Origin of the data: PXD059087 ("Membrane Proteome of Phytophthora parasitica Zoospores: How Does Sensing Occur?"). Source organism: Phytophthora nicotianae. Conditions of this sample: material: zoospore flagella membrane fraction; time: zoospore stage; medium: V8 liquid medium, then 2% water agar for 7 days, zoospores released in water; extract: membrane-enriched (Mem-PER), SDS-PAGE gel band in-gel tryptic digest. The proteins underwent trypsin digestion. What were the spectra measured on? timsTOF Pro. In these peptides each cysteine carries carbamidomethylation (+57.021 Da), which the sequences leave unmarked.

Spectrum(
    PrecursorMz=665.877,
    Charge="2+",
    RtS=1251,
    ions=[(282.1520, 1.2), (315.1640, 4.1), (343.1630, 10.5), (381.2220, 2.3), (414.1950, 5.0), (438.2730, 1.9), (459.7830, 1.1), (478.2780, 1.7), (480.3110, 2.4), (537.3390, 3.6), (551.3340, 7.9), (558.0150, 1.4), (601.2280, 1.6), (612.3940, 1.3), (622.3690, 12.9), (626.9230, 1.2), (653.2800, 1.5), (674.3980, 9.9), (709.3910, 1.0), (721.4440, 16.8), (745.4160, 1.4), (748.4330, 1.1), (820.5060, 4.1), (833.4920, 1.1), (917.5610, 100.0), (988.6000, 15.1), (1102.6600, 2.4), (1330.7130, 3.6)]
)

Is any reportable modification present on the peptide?
Nope.

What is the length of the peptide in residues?
A total of 13 residues.

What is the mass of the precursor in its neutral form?
Computed: 1329.739 Da. Method: (m/z − 1.00728) × 2.

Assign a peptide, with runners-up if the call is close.
NDLAPVVAAVHPK [near certain]

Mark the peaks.
381.22 y3, 551.33 y5, 622.37 y6, 721.44 y7, 820.51 y8, 917.56 y9, 988.60 y10, 343.16 b3, 414.20 b4, 709.39 b7, 315.16 a3, 438.27 int PVVAA, 537.34 int PVVAAV

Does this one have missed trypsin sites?
Missed cleavages: none.

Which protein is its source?
Eukaryotic translation initiation factor 3 subunit M (AM587_10012272, W2MJJ7), residues 28 to 40.

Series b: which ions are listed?
b3, b4 and b7.